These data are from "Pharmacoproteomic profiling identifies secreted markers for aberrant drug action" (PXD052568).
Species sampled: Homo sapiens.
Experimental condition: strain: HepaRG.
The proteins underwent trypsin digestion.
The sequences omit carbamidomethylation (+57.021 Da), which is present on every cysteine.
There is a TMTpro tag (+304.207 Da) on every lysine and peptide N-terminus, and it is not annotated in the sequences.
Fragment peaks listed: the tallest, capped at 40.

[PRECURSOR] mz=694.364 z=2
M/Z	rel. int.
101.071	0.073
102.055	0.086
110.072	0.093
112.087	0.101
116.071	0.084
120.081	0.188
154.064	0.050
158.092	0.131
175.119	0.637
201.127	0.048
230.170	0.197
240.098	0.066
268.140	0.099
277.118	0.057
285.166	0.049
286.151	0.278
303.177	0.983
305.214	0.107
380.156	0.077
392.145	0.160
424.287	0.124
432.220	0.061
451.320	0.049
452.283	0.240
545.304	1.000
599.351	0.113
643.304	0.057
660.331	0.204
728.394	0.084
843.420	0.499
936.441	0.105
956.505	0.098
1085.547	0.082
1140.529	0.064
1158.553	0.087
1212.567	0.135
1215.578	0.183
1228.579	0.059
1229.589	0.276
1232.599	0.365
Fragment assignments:
101.071: imm(Q)
102.055: imm(E)
112.087: imm(R-NH3)
120.081: imm(F)
158.092: y1-NH3
175.119: y1
277.118: internal FE
285.166: y2-H2O
286.151: y2-NH3
303.177: y2
305.214: tag ion
392.145: internal FED
424.287: a1
432.220: y3
452.283: b1
545.304: y4
599.351: b2
643.304: y5-NH3
660.331: y5
728.394: b3
843.420: b4
936.441: y7
956.505: b5
1085.547: b6
Peptide call: FFEDLEQR, 0.99
Monoisotopic mass: 1386.7104 Da; Cleavages seen: 7 of 7; Protein: Rho guanine nucleotide exchange factor 16 (ARHGEF16, Q5VV41); Protein positions: 342-349; Species: Homo sapiens; Order taken from the database: none